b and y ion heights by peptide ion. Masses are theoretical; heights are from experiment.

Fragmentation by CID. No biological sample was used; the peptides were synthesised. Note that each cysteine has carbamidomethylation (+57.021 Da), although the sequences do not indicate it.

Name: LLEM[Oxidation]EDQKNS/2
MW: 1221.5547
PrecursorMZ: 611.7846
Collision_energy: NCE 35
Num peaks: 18
220.093 7 y2
227.175 10 b2
348.188 10 y3
356.218 7 b3
476.246 20 y4
498.701 23 y8++
502.242 23 b8++
503.253 17 b4
555.243 10 y9++
559.263 100 b9++
591.273 10 y5
632.296 10 b5
720.316 3 y6
747.323 17 b6
867.351 13 y7
875.382 20 b7
996.394 20 y8
1003.477 33 b8

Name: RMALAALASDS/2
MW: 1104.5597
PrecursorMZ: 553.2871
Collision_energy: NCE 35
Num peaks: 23
221.077 12 y2
272.157 3 b5++
288.149 1 b2
308.109 20 y3
359.186 3 b3
364.218 13 b7++
379.146 46 y4
399.736 66 b8++
443.252 31 b9++
472.270 14 b4
492.230 69 y5
500.766 84 b10++
543.307 21 b5
563.267 8 y6
614.344 38 b6
634.304 19 y7
727.428 100 b7
747.388 4 y8
798.465 74 b8
818.425 2 y9
885.497 29 b9
949.466 9 y10
1000.524 3 b10

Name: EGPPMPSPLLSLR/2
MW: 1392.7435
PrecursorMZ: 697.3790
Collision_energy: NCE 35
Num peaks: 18
284.124 1 b3
288.203 1 y2
375.235 7 y3
393.248 12 y7++
488.319 3 y4
507.294 4 y9++
512.217 19 b5
555.821 1 y10++
604.347 52 y11++
609.270 1 b6
632.858 3 y12++
785.488 2 y7
882.541 100 y8
1013.581 3 y9
1019.523 5 b10
1106.555 1 b11
1110.634 6 y10
1219.639 2 b12

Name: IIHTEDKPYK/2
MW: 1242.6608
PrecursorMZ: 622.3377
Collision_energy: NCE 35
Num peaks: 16
310.176 2 y2
364.234 12 b3
407.229 10 y3
465.282 6 b4
509.254 100 y8++
535.324 35 y4
549.285 5 b9++
565.796 12 y9++
594.325 5 b5
650.351 6 y5
709.352 32 b6
779.393 8 y6
837.446 7 b7
880.441 29 y7
1017.500 14 y8
1097.563 5 b9